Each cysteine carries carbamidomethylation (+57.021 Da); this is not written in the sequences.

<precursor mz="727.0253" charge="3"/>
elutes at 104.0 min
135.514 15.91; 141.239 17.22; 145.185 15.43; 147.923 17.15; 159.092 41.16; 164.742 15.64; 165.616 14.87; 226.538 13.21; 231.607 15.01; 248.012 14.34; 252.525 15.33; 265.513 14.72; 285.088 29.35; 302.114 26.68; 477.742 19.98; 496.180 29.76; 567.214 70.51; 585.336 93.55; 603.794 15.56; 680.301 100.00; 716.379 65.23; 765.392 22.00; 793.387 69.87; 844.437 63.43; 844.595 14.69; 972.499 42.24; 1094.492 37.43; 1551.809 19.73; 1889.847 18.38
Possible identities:
1. DDHQALIWDIQQMPRAIE - 0.99
Elemental formula: C95H147N27O30S
Mass error: +0.6 ppm
Share of listed intensity explained: 72%
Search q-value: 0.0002
Protein match: DDB1- and CUL4-associated factor 7 (LOC113497522, A0A7E5VX35)
Position in protein: 300-317
Organism: Trichoplusia ni
Residues whose order the peaks leave open: D1-Q4, W8-D9, P14-E18
Peak annotations: 585.336 y5; 716.379 y6; 844.437 y7; 972.499 y8; 496.180 b4; 567.214 b5; 680.301 b6; 793.387 b7; 1094.492 b9; 477.742 y8-H2O++; 765.392 a7; 302.114 internal-WD; 159.092 Imm-W

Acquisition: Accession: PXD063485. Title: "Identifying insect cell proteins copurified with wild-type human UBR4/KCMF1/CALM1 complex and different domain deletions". The sample was prepared from Trichoplusia ni. Complexes overexpressed in High Five cells, purified by HisTrap and size-exclusion chromatography; in-solution urea denaturation, DTT/IAA, digestion with trypsin, LysC or AspN (semi-specific N-terminal search); Orbitrap Exploris 480. Sample conditions: strain: High Five cells; material: purified recombinant human UBR4/KCMF1/CALM1 complex with copurified insect proteins; extract: HisTrap affinity and size-exclusion purification. Digestion of the proteins employed Asp-N. Spectra from Orbitrap Exploris 480, fragmentation method HCD.